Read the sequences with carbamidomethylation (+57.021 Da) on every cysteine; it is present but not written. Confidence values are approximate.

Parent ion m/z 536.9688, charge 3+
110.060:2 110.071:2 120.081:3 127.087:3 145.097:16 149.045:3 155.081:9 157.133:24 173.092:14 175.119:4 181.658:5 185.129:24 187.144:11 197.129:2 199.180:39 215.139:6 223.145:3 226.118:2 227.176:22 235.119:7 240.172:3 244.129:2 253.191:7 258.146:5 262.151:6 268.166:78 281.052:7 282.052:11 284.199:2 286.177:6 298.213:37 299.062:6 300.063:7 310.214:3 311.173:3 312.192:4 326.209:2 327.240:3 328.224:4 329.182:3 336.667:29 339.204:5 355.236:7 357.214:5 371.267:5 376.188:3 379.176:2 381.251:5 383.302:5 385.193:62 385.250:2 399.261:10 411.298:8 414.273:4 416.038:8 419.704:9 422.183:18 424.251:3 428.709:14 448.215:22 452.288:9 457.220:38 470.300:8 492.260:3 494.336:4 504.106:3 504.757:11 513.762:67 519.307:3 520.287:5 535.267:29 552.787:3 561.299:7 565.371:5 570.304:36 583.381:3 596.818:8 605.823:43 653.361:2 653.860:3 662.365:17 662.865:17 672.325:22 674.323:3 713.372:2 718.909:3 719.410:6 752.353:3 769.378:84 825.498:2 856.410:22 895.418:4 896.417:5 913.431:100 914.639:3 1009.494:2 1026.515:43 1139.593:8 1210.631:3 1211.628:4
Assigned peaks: 175.119 = y1, 262.151 = y2, 422.183 = y3, 535.267 = y4, 672.325 = y5, 336.667 = y5^2, 769.378 = y6, 385.193 = y6^2, 856.410 = y7, 428.709 = y7^2, 913.431 = y8, 457.220 = y8^2, 1026.515 = y9, 513.762 = y9^2, 1139.593 = y10, 570.304 = y10^2, 1210.631 = y11, 605.823 = y11^2, 662.365 = y12^2, 718.909 = y13^2, 173.092 = b2, 286.177 = b3, 399.261 = b4, 470.300 = b5, 583.381 = b6, 752.353 = y6-NH3, 376.188 = y6-H2O^2, 419.704 = y7-H2O^2, 895.418 = y8-H2O, 448.215 = y8-H2O^2, 1009.494 = y9-NH3, 504.757 = y9-H2O^2, 561.299 = y10-H2O^2, 596.818 = y11-H2O^2, 653.361 = y12-H2O^2, 155.081 = b2-H2O, 268.166 = b3-H2O, 381.251 = b4-H2O, 452.288 = b5-H2O, 565.371 = b6-H2O, 145.097 = a2, 371.267 = a4, 157.133 = int LA-CO, 185.129 = int LA, 187.144 = int TL-CO, 197.129 = int TL-H2O, 199.180 = int LL-CO, 215.139 = int TL, 227.176 = int LL, 235.119 = int PH, 258.146 = int LGS, 284.199 = int LLG, 298.213 = int LLA, 310.214 = int TLL-H2O, 328.224 = int TLL, 355.236 = int ALLG, 379.176 = int GSPH, 411.298 = int LLAL, 110.071 = imm H, 653.860 = y12-H2O^2 13C, 662.865 = y12^2 13C, 1211.628 = y11 13C
Putative IDs:
1) ATLLALLGSPHLCSR | confident
PTMs: only the fixed ones; Molecular formula: C70H121N21O20S; Precursor error: +1.8 ppm; Intensity explained: 88%; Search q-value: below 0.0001; From protein: Phosphoribosylformylglycinamidine synthase subunit PurL (purL, P9WHL7); Residues: 432-446; Protein's organism: Mycobacterium tuberculosis; Observed mass: 1607.885 Da; Order not shown by the fragments: A1-T2

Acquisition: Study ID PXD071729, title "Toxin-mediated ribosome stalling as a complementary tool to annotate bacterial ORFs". Derived from Mycobacterium tuberculosis H37Rv. Enzyme used for proteolysis: trypsin. Mass spectrometer used: Orbitrap Eclipse.